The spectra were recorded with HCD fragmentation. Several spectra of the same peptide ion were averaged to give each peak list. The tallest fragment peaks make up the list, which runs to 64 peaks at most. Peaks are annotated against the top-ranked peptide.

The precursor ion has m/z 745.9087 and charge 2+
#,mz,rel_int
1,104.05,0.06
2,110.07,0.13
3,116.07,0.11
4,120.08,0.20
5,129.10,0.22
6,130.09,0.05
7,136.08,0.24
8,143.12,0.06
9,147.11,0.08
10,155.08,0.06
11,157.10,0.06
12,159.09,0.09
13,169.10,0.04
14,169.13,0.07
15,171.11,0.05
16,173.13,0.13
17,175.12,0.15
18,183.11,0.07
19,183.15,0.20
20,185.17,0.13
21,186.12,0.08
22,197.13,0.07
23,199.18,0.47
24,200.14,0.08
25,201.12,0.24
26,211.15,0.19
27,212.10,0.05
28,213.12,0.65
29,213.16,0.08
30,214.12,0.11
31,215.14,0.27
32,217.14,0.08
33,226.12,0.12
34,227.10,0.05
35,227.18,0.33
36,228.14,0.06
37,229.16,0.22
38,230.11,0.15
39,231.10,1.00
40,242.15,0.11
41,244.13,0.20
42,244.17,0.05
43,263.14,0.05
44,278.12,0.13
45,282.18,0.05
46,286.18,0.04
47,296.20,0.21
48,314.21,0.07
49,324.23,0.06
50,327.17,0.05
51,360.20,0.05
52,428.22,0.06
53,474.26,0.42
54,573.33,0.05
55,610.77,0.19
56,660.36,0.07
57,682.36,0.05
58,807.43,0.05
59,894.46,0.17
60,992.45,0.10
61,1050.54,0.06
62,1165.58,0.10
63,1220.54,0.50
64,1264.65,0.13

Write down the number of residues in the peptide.
Peptide length = 14 residues.

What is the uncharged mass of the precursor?
The neutral mass is 1489.803 Da, from (m/z − 1.00728) × 2.

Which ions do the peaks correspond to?
147.11 → y1 +K
474.26 → y4 +PTE
573.33 → y5 +V
660.36 → y6 +S
807.43 → y7 +F
894.46 → y8 +S
1050.54 → y10 +GV
1165.58 → y11 +D
1264.65 → y12 +V
227.18 → b2 +II
129.10 → y1-18
130.09 → y1-17
199.18 → a2
226.12 → int. GVS-18
244.13 → int. GVS
120.08 → immonium F

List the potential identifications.
IIVDGVSFSVPTEK (0.99)

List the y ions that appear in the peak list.
y1, y4, y5, y6, y7, y8, y10, y11 and y12.

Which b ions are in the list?
b2.